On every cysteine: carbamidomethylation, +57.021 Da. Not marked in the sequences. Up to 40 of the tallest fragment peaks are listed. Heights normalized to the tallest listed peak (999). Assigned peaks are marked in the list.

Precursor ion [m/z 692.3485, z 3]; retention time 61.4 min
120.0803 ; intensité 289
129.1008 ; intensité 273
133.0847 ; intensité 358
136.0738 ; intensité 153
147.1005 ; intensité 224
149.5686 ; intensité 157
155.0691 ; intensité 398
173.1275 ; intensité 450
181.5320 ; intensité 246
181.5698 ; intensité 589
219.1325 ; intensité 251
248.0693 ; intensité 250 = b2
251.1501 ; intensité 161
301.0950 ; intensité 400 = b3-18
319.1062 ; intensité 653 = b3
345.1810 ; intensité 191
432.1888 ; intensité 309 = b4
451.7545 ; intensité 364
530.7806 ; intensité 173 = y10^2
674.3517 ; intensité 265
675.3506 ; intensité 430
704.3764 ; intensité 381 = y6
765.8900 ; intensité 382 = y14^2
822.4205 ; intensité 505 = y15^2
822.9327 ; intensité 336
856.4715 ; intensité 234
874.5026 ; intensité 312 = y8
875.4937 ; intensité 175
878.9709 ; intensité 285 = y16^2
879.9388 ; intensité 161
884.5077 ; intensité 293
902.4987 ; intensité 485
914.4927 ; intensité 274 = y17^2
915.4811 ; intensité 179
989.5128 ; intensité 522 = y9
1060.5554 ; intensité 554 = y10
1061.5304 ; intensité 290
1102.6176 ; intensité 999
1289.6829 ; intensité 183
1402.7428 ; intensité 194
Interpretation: CSALLQDNIADAVACAKRV, good
Modified residues: only the fixed ones
Molecular formula: C85H147N27O29S2
Error: -3.0 ppm
Intensity explained: 38%
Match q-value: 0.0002
Protein: Lysozyme C (LYZ, P61626)
Protein positions: 99-117
Neutral mass: 2074.024 Da
Order not shown by the fragments: C1-S2, Q6-I9, A12-V13, A14-V19

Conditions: The specimen is from Homo sapiens. The experiment did not involve protease digestion of the sample. Spectra were acquired by HCD fragmentation; the instrument was Orbitrap Eclipse.